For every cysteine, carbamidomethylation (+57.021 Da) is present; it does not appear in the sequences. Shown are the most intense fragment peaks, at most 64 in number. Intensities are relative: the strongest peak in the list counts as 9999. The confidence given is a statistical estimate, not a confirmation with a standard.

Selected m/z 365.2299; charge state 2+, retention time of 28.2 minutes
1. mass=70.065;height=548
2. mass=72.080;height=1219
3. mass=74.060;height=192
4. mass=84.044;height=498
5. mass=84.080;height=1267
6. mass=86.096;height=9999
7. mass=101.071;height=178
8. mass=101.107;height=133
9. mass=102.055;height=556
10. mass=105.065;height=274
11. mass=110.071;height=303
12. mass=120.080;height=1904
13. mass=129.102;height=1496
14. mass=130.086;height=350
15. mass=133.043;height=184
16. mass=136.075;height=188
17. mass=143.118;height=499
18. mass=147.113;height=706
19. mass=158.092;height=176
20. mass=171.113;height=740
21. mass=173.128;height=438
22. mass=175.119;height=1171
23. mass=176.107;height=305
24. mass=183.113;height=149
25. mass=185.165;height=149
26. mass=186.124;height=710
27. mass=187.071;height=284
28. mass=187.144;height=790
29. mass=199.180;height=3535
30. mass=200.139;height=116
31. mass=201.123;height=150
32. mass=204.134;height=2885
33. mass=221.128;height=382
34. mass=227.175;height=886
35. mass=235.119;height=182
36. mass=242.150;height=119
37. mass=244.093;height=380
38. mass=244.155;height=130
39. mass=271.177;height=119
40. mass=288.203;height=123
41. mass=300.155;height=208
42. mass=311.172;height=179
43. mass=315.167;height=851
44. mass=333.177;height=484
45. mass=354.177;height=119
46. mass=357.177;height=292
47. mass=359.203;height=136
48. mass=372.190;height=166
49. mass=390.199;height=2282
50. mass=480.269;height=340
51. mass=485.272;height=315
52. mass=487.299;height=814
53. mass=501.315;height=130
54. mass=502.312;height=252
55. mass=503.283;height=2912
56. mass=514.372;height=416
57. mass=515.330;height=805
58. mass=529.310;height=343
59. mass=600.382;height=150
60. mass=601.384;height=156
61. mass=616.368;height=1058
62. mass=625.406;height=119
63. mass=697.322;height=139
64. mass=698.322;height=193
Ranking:
1. LLLGEGK (99%)
Calculated mass: 728.4432 Da
Error: +2.7 ppm
Bond coverage: 6 of 6
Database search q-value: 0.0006
Protein match: FAD Malate-dehydrogenase (MDH-FAD) (TGME49_288500, S8GHC9)
Position in protein: 487-493
Precursor neutral mass: 728.445 Da
Identified fragments:
m/z 84.044: imm(E-H2O)
m/z 84.080: imm(K-NH3)
m/z 86.096: imm(L/I)
m/z 101.107: imm(K)
m/z 102.055: imm(E)
m/z 129.102: y1-H2O
m/z 130.086: y1-NH3
m/z 143.118: int LG-CO
m/z 147.113: y1
m/z 171.113: int LG
m/z 186.124: y2-H2O
m/z 187.071: int GE
m/z 199.180: a2
m/z 204.134: y2
m/z 227.175: b2
m/z 244.093: int GEG
m/z 300.155: int LGE
m/z 315.167: y3-H2O
m/z 333.177: y3
m/z 357.177: int LGEG
m/z 372.190: y4-H2O
m/z 390.199: y4
m/z 485.272: y5-H2O
m/z 503.283: y5
m/z 616.368: y6

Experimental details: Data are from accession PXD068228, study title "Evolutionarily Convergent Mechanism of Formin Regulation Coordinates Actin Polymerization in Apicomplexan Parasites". The sample analysed here came from Toxoplasma gondii ME49. The study asks how formin 1 (FRM1) in Toxoplasma gondii is positioned at the parasite apex and regulated during the switch from intracellular replication to motility. Proteins bound to beads, likely co-purifying with FRM1, were identified by mass spectrometry; this revealed a complex with a protein methyltransferase. The sample: strain: ME49; extract: in-gel tryptic digest. The proteins were cleaved with trypsin. Run on Orbitrap Eclipse.